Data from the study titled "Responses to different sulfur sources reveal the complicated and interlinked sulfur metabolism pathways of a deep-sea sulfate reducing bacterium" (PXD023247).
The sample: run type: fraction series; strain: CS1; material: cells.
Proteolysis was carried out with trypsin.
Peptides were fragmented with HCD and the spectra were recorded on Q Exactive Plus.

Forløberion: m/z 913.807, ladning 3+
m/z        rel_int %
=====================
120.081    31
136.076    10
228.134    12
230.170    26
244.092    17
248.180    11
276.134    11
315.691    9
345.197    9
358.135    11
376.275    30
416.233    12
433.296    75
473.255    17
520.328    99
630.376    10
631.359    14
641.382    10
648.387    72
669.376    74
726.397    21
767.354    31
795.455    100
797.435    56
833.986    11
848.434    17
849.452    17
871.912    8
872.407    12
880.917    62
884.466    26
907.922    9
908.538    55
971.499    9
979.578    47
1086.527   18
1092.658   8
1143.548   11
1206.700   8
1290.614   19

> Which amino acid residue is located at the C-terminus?
Lysine [K].

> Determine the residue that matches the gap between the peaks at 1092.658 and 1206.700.
It works out to 114.042, which fits asparagine (N) (residue mass 114.043).

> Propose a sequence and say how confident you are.
1. (+229.16)-DAGPVGASSN(+0.98)GFNENLALFQSGK(+229.16)	high

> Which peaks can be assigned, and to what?
376.275 (y1 +K(+229.16)), 433.296 (y2 +G), 520.328 (y3 +S), 648.387 (y4 +Q), 795.455 (y5 +F), 908.538 (y6 +L), 979.578 (y7 +A), 1092.658 (y8 +L), 1206.700 (y9 +N), 345.197 (b1 +(+229.16)-D), 416.233 (b2 +A), 473.255 (b3 +G), 669.376 (b5 +PV), 726.397 (b6 +G), 797.435 (b7 +A), 884.466 (b8 +S), 971.499 (b9 +S), 1086.527 (b10 +N(+0.98)), 1143.548 (b11 +G), 1290.614 (b12 +F), 630.376 (y4-H2O), 631.359 (y4-NH3), 315.691 (y4-H2O++), 641.382 (a5), 228.134 (internal NL), 244.092 (internal NE), 276.134 (internal FQ), 358.135 (internal NEN), 120.081 (imm. F), 230.170 (intact tag)

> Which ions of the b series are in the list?
b1, b2, b3, b5, b6, b7, b8, b9, b10, b11 and b12.